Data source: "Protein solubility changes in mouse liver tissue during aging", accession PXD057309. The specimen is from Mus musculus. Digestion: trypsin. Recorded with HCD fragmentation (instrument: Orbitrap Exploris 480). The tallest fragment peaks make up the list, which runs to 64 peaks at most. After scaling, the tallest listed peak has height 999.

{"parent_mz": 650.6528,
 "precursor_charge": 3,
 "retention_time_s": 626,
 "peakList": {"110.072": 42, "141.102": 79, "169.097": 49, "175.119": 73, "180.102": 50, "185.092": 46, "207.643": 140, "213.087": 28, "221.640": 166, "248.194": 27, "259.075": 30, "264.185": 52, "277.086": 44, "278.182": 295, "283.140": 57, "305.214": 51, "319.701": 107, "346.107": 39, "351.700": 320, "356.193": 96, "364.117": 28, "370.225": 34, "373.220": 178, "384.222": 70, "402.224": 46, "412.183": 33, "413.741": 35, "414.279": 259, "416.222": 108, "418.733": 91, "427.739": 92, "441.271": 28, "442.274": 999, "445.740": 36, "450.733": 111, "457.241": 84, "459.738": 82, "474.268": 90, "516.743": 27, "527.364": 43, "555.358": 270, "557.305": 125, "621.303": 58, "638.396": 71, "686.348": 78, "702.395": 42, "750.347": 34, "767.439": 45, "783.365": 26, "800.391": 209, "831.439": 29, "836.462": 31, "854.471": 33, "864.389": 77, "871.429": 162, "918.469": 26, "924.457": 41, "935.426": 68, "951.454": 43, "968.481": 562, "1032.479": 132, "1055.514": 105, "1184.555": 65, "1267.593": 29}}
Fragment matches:
ion	m/z
y(1)+ +R	175.119
y(3)+ +PT	373.220
y(4)+ +T	474.268
y(5)+ +M(ox)	621.303
y(6)+ +E	750.347
y(7)+ +N	864.389
y(8)+ +A	935.426
y(9)+ +P	1032.479
y(9)++	516.743
b(1)+ +(tmtpro)-H	442.274
b(1)++	221.640
b(2)+ +L	555.358
b(2)++	278.182
b(3)+ +M(ox)	702.395
b(3)++	351.700
b(4)+ +E	831.439
b(4)++	416.222
b(5)+ +S	918.469
b(5)++	459.738
y(3)-NH3+	356.193
y(4)-NH3+	457.241
y(5)-CH4SO+	557.305
y(6)-CH4SO+	686.348
y(7)-CH4SO+	800.391
y(8)-CH4SO+	871.429
y(9)-CH4SO+	968.481
y(10)-CH4SO+	1055.514
y(11)-CH4SO+	1184.555
b(3)-CH4SO+	638.396
b(4)-CH4SO+	767.439
b(5)-CH4SO+	854.471
b(5)-H2O++	450.733
a(1)+	414.279
a(2)+	527.364
int PA-CO	141.102
int PA	169.097
int SP	185.092
int M(ox)E-H2O	259.075
int M(ox)E	277.086
int PAN	283.140
int M(ox)ES-H2O	346.107
int M(ox)ES	364.117
int PANE	412.183
imm H	110.072
intact tag	305.214
Peptide matches:
* (tmtpro)-HLM(ox)ESPANEM(ox)TPTR - 99%
Modifications: a TMTpro tag on the N-terminus, oxidation on M3 and oxidation on M10; Theoretical neutral mass: 1948.9307 Da; Precursor mass error: +3.0 ppm; Bonds covered: 12 of 13; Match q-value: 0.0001; Order not fixed by the main ion series: P12-T13